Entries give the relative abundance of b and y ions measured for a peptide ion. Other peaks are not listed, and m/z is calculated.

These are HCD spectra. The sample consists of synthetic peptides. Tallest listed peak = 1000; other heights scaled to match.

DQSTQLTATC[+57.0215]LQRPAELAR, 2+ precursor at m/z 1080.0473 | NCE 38
175.1190 / 970 = y1
244.0928 / 840 = b2
246.1561 / 150 = y2
331.1248 / 290 = b3
359.2401 / 410 = y3
432.1725 / 80 = b4
488.2827 / 70 = y4
560.2311 / 100 = b5
607.3271 / 60 = y10++
656.3726 / 830 = y6
657.8510 / 70 = y11++
673.3151 / 100 = b6
693.3695 / 110 = y12++
743.8934 / 70 = y13++
774.3629 / 40 = b7
800.4354 / 70 = y14++
812.4737 / 40 = y7
864.4647 / 70 = y15++
914.9885 / 100 = y16++
958.5046 / 120 = y17++
1022.5338 / 1000 = y18++
1213.6470 / 40 = y10

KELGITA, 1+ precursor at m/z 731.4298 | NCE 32
191.1026 / 200 = y2
258.1448 / 250 = b2
304.1867 / 40 = y3
361.2082 / 20 = y4
371.2289 / 480 = b3
428.2504 / 290 = b4
474.2922 / 130 = y5
541.3344 / 1000 = b5
603.3348 / 30 = y6
642.3821 / 250 = b6

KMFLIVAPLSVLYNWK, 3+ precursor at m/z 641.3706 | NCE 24
147.1128 / 40 = y1
333.1921 / 70 = y2
362.1949 / 70 = y5++
366.7275 / 100 = b6++
402.2460 / 220 = b7++
411.7291 / 60 = y6++
447.2350 / 150 = y3
450.7724 / 260 = b8++
455.2451 / 60 = y7++
507.3145 / 40 = b9++
520.2952 / 70 = b4
550.8304 / 120 = b10++
560.3135 / 970 = y9++
595.8320 / 200 = y10++
600.3647 / 60 = b11++
610.2984 / 870 = y4
633.3793 / 340 = b5
645.3663 / 20 = y11++
656.9067 / 60 = b12++
723.3824 / 840 = y5
732.4477 / 480 = b6
795.4598 / 10 = b14++
803.4848 / 1000 = b7
822.4509 / 270 = y6
888.4995 / 20 = b15++
900.5375 / 20 = b8
909.4828 / 640 = y7
1013.6216 / 140 = b9
1022.5670 / 130 = y8
1100.6537 / 150 = b10
1119.6198 / 290 = y9
1190.6569 / 40 = y10
1199.7220 / 120 = b11
1312.8062 / 20 = b12

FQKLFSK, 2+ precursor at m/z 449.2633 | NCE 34
147.1128 / 420 = y1
234.1448 / 530 = y2
276.1343 / 360 = b2
311.6998 / 20 = y5++
375.7291 / 40 = y6++
381.2133 / 680 = y3
404.2292 / 30 = b3
494.2973 / 560 = y4
517.3133 / 190 = b4
622.3923 / 1000 = y5
664.3817 / 50 = b5
750.4509 / 260 = y6

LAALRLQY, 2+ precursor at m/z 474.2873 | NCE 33
182.0812 / 90 = y1
185.1284 / 310 = b2
256.1656 / 50 = b3
310.1397 / 10 = y2
525.3508 / 50 = b5
579.3250 / 90 = y4
638.4348 / 20 = b6
692.4090 / 190 = y5
763.4461 / 1000 = y6
766.4934 / 60 = b7
834.4832 / 620 = y7